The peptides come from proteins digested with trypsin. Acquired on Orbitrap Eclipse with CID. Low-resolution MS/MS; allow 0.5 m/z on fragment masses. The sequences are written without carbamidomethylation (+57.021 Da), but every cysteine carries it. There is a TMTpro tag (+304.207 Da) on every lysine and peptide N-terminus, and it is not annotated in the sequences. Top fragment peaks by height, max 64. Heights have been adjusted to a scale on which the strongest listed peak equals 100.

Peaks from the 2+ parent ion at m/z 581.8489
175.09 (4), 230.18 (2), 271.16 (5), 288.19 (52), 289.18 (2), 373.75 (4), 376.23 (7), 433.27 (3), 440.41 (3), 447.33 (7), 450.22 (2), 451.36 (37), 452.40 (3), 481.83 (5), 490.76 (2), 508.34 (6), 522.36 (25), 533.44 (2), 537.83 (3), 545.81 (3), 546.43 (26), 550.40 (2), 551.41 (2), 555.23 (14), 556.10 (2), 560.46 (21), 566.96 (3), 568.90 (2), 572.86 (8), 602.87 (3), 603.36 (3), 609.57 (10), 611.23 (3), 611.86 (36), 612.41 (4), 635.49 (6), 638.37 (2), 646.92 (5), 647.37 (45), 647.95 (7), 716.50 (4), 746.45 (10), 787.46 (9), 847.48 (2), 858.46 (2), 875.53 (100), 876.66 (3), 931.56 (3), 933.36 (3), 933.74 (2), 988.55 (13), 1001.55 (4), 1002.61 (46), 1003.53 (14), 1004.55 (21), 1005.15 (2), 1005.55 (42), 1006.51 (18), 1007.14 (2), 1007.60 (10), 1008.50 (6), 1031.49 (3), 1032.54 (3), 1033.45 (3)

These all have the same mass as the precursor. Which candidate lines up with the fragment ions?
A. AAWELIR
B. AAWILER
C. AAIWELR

Chosen: C (AAIWELR). b and y ions that find a matching peak: 8 for A, 7 for B and 11 for C.

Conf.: 0.99
Fragment ions:
* 175.09 = y1
* 271.16 = y2-17
* 288.19 = y2
* 376.23 = b1
* 447.33 = b2
* 560.46 = b3
* 572.86 = p-18^2+
* 603.36 = y4
* 716.50 = y5
* 746.45 = b4
* 787.46 = y6
* 847.48 = a5
* 875.53 = b5
* 876.66 = b5 13C
* 988.55 = b6